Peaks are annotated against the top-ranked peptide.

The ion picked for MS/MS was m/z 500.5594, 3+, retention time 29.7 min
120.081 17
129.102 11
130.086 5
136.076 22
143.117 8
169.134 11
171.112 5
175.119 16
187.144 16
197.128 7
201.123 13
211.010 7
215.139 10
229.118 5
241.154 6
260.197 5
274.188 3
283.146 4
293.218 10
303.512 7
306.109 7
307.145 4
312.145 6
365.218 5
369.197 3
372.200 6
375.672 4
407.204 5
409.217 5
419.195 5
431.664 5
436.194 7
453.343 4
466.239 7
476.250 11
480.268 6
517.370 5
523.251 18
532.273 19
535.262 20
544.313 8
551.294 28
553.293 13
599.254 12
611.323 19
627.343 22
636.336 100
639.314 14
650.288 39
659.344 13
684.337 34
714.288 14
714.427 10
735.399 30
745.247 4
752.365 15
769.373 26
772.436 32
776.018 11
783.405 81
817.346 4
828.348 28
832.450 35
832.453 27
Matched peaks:
ion	m/z
y1	175.119
y3	436.194
y5	714.288
b4	476.250
b5	639.314
y3-CH4SO	372.200
y4-CH4SO	535.262
y5-CH4SO	650.288
a5	611.323
imm. F	120.081
imm. Y	136.076
First choice: KAEFYFDYNM[Oxidation]R
Est. probability: 90%
Other possibilities: none found
Modifications: oxidation on M10
Monoisotopic mass: 1498.6551 Da
Precursor error: +0.8 ppm
Share of listed intensity explained: 19%

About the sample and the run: Biological source: Chlamydomonas reinhardtii. Sample details: material: cells, membrane-enriched pellet; treatment: control (UV-B blocked); time: 16 h; medium: High Salt Medium. The digestion used trypsin. The peptides were measured on Q Exactive HF.